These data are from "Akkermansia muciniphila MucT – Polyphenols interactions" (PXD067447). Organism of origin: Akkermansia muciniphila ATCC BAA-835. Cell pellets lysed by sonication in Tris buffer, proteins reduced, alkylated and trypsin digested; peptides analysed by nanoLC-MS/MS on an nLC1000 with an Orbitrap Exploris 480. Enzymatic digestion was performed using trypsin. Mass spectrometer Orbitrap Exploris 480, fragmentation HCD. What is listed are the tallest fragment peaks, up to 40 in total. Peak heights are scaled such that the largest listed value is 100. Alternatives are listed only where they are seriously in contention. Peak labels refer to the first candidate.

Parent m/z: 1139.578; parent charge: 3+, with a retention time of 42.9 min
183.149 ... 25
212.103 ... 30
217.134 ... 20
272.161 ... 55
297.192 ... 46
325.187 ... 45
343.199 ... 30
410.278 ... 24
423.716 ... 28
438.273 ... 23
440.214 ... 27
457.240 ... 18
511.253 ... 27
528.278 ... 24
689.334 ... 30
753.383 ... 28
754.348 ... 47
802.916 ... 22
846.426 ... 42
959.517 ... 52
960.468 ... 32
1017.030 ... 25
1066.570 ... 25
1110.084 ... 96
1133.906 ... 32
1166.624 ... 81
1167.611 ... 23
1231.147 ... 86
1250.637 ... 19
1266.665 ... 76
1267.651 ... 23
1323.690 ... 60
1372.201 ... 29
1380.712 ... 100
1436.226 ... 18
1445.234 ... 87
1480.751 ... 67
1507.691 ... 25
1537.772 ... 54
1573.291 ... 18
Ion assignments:
b3: 272.161
b4-H2O: 325.187
b4: 343.199
y7²⁺: 423.716
b5-NH3: 440.214
b5: 457.240
b6-NH3: 511.253
b6: 528.278
y12²⁺: 689.334
y13²⁺: 753.383
b8-NH3: 754.348
y14²⁺: 802.916
y7: 846.426
y17²⁺: 959.517
y18²⁺: 1017.030
y19²⁺: 1066.570
y20²⁺: 1110.084
prec-NH3³⁺: 1133.906
y21²⁺: 1166.624
y22²⁺: 1231.147
y23²⁺: 1266.665
y24²⁺: 1323.690
y25-NH3²⁺: 1372.201
y25²⁺: 1380.712
y26-H2O²⁺: 1436.226
y26²⁺: 1445.234
y27²⁺: 1480.751
y28²⁺: 1537.772
y29²⁺: 1573.291
Sequence: SALANAENNAELSVDTLVVKSVMVDEGPTMRR, probability 99%
Monoisotopic mass: 3415.7076 Da | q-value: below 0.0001 | Order not shown by the fragments: S1-L3, T16-V18, S21-D25, E26-R32